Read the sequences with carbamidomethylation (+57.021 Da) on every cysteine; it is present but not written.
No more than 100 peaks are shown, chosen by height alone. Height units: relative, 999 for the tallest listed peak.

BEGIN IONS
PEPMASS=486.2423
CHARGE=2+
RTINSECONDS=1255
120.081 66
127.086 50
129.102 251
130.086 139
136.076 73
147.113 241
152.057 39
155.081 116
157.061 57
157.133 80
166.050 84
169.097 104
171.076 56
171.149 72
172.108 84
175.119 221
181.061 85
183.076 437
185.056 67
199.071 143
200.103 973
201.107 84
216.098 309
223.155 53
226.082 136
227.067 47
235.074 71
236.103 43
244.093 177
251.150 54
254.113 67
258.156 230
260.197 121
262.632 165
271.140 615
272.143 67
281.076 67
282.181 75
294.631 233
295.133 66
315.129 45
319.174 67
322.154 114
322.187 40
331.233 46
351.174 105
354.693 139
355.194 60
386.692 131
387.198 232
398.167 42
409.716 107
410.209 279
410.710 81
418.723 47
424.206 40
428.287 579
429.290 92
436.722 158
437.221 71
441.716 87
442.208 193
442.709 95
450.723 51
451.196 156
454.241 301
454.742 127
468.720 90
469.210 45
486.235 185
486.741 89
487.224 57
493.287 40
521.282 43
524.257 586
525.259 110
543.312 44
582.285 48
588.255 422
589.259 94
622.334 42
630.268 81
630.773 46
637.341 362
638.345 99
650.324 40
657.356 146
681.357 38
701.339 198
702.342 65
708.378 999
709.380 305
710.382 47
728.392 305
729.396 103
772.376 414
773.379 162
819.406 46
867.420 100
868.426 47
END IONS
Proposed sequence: NEANDPALK 0.99
Mods: none
Calculated monoisotopic mass: 970.4720 Da
Error: -2.0 ppm
Backbone bonds with an ion: 7 of 8
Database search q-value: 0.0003
Neutral mass: 970.470 Da
Stretches of unproven order: N1-E2
Assigned peaks: 147.113 y1, 260.197 y2, 331.233 y3, 428.287 y4, 543.312 y5, 657.356 y6, 728.392 y7, 244.093 b2, 315.129 b3, 129.102 y1-H2O, 130.086 y1-NH3, 226.082 b2-H2O, 227.067 b2-NH3, 216.098 a2, 429.290 y4 isotope, 729.396 y7 isotope

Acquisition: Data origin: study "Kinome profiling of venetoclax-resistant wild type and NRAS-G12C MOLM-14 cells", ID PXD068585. The sample was prepared from Homo sapiens. The sample: strain: MOLM-14; material: cells; genotype: NRAS G12C; extract: multiplexed kinase inhibitor bead enrichment. Proteolysis was carried out with trypsin. The measurements used Q Exactive HF as the mass spectrometer and HCD for fragmentation.